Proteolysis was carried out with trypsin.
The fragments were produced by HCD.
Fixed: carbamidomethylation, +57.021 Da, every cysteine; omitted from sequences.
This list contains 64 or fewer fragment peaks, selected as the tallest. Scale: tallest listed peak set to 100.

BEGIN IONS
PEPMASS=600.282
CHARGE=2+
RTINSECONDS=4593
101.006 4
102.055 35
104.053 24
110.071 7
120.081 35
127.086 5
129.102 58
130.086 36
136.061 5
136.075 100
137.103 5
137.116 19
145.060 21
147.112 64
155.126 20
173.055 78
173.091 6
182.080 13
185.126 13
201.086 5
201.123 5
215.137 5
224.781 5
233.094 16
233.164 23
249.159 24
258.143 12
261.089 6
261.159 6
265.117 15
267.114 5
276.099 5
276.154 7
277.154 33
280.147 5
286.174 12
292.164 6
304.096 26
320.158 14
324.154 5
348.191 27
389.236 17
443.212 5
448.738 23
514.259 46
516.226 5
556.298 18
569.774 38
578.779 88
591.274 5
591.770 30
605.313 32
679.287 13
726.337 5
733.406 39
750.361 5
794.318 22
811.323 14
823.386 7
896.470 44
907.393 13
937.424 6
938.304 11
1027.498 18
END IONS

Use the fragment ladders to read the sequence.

The precursor has m/z 600.282 and charge 2+, which gives a neutral mass of 1198.549 Da.

Starting from water plus a proton (19.018), the y series reads from the C-terminus:
y1 147.112: +128.094 = K
y2 276.154: +129.042 = E
y3 389.236: +113.082 = L/I
y5 605.313: +216.077 = possibly D + T, or E + S
y6 733.406: +128.093 = K
y7 896.470: +163.064 = Y
Step from the final y ion to the whole peptide (MH+): 303.09 = residues left unassigned

b ladder as read from the N-terminus, with a proton (1.007) as the base:
b? 173.055: +172.048 = possibly D + G
b? 304.096: +131.041 = M
b? 811.323: +507.227 = residues left unassigned
Step from the last b ion to MH+ less water: 370.22 = residues left unassigned

Result: [gap 172.048]MYK[gap 216.077]LEK, incomplete where a mass is shown. Each L may be isoleucine.

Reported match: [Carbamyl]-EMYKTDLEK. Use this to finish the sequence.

[Carbamyl]-E accounts for the 172.048 gap (calc. 172.048).
TD accounts for the 216.077 gap (calc. 216.075).
Total: 1198.554 Da calculated, 1198.549 Da from the precursor.

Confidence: 0.99
Peak identities: immonium Y at 136.075, b1 at 173.055, y1 at 147.112, y1-H2O at 129.102, y8^2+ at 514.259, y7 at 896.470, y6 at 733.406, y1-NH3 at 130.086, immonium E at 102.055, y5 at 605.313, p-NH3^2+ at 591.770, b2 at 304.096, immonium M at 104.053, y7^2+ at 448.738, a1 at 145.060, y3 at 389.236, b6 at 811.323, y2-H2O at 258.143, y2 at 276.154, internal YK at 292.164, a2 at 276.099, p-H2O^2+ at 591.274